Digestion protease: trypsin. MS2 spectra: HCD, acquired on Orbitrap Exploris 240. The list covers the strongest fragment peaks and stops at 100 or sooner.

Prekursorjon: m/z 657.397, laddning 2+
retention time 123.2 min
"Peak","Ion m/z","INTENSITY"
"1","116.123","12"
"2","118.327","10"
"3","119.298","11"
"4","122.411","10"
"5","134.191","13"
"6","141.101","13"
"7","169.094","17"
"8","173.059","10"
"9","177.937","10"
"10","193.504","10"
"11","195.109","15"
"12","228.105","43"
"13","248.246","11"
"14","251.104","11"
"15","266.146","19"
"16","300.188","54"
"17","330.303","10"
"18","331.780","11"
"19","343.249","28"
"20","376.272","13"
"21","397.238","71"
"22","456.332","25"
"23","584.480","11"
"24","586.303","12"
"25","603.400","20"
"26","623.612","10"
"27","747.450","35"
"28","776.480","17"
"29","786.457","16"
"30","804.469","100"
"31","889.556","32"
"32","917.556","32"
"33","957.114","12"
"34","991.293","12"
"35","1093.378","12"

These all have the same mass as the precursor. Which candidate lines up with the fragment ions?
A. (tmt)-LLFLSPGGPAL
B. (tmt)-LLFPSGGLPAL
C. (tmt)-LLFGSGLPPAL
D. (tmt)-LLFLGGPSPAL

Candidate C. In terms of matched b and y ions, the counts are 4 for A, 4 for B, 8 for C and 4 for D.

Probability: 99%
Explained peaks: {"int PA-CO": 141.101, "int PA": 169.094, "int PP": 195.109, "int PPA": 266.146, "y3": 300.188, "b1": 343.249, "y4": 397.238, "b2": 456.332, "b3": 603.400, "b5": 747.450, "a6": 776.480, "b6-H2O": 786.457, "b6": 804.469, "a7": 889.556, "b7": 917.556}